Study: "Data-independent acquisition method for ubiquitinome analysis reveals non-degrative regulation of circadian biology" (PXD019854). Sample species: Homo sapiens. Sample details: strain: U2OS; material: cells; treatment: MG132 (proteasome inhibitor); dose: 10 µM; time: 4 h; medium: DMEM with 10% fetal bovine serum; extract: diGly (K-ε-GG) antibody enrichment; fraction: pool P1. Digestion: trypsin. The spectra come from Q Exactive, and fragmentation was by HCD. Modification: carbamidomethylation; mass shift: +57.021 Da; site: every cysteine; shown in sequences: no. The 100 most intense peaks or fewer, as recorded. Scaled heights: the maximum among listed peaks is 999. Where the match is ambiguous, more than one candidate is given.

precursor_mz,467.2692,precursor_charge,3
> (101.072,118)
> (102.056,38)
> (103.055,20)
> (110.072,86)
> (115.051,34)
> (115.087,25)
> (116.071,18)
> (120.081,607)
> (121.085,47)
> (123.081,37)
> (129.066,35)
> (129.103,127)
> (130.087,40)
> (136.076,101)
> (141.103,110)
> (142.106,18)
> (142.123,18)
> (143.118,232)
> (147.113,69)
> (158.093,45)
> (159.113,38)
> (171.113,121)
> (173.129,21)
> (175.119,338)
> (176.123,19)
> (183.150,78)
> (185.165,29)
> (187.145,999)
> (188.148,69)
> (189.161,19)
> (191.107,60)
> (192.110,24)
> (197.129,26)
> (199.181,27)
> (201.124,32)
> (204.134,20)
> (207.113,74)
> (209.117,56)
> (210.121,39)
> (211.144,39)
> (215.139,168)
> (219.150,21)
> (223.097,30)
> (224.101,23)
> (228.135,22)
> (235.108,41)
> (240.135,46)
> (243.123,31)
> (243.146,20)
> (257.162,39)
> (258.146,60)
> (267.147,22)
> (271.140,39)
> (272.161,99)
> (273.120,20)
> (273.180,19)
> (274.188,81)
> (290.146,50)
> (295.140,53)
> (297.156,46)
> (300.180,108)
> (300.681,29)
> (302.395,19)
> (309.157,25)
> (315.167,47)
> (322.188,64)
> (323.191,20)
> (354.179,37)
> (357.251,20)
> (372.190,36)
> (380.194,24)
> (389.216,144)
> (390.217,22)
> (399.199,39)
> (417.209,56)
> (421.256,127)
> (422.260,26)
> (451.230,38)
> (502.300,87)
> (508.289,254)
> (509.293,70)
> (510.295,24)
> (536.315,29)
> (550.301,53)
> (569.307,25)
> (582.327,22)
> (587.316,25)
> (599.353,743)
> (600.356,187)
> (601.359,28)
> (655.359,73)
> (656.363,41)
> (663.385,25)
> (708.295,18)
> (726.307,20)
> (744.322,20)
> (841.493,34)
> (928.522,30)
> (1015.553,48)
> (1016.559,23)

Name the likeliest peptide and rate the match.
TLGLSSK[GG]PIVDR
Reliability: confident

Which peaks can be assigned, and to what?
175.119 = y1; 290.146 = y2; 389.216 = y3; 502.300 = y4; 599.353 = y5; 300.180 = y5²⁺; 841.493 = y6; 928.522 = y7; 1015.553 = y8; 215.139 = b2; 272.161 = b3; 158.093 = y1-NH3; 273.120 = y2-NH3; 372.190 = y3-NH3; 582.327 = y5-NH3; 197.129 = b2-H2O; 187.145 = a2; 143.118 = internal LG-CO; 171.113 = internal LG; 173.129 = internal LS-CO; 183.150 = internal PI-CO; 201.124 = internal LS; 211.144 = internal PI; 240.135 = internal GLS-H2O; 258.146 = internal GLS; 399.199 = internal SSK[GG]-H2O; 417.209 = internal SSK[GG]; 176.123 = y1 iso1; 188.148 = a2 iso1; 300.681 = y5²⁺ iso1; 390.217 = y3 iso1; 600.356 = y5 iso1; 601.359 = y5 iso2; 1016.559 = y8 iso1

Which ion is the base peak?
m/z 187.145 = a2; the first 2 residues (TL), charge 1+, minus CO.

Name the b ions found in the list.
b2 and b3.

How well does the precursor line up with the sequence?
The error is +1.9 ppm relative to the theoretical m/z of 467.2683.

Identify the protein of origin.
Synaptojanin-2 (SYNJ2, O15056), residues 411 to 422.